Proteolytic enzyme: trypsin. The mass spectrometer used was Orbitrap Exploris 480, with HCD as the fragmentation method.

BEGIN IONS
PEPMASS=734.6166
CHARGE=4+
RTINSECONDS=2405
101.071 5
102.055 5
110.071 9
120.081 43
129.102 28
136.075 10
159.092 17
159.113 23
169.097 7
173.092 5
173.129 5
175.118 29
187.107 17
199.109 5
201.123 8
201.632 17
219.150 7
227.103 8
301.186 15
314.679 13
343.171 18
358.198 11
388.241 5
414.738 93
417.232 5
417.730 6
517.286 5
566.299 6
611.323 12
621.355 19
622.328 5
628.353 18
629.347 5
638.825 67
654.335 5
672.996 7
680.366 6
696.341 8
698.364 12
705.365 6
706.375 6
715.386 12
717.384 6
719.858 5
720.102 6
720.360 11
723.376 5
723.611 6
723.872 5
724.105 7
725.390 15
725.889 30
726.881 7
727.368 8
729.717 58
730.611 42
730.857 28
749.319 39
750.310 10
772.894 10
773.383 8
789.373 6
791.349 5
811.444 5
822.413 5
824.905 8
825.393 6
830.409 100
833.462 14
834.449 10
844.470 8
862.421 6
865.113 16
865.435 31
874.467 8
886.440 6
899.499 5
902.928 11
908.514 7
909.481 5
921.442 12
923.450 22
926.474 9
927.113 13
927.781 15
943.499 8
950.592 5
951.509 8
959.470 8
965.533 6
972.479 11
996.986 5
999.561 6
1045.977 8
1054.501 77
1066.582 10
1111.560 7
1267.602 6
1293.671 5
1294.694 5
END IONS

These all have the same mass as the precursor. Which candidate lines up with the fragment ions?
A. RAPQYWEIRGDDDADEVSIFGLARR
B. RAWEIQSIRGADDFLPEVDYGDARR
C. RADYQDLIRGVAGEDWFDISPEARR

Candidate C: RADYQDLIRGVAGEDWFDISPEARR. Count of matched b and y ions: 4 for A, 5 for B and 26 for C.

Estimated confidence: secure, 99%
Identified fragments: 175.118 y1; 201.632 y3++; 628.353 y5; 314.679 y5++; 715.386 y6; 358.198 y6++; 414.738 y7++; 943.499 y8; 638.825 y10++; 696.341 y11++; 789.373 y13++; 902.928 y16++; 654.335 y17+++; 729.717 y19+++; 865.113 y22+++; 927.113 y24+++; 343.171 b3; 749.319 b6; 862.421 b7; 566.299 b9++; 772.894 b14++; 830.409 b15++; 923.450 b16++; 996.986 b17++; 1054.501 b18++; 1267.602 b22++; 611.323 y5-NH3; 698.364 y6-NH3; 811.444 y7-NH3; 926.474 y8-NH3; 972.479 y17-NH3++; 1045.977 b18-NH3++; 173.129 int. IS-CO; 199.109 int. PE-CO; 201.123 int. IS; 227.103 int. PE; 101.071 Q immonium; 102.055 E immonium; 120.081 F immonium; 136.075 Y immonium; 159.092 W immonium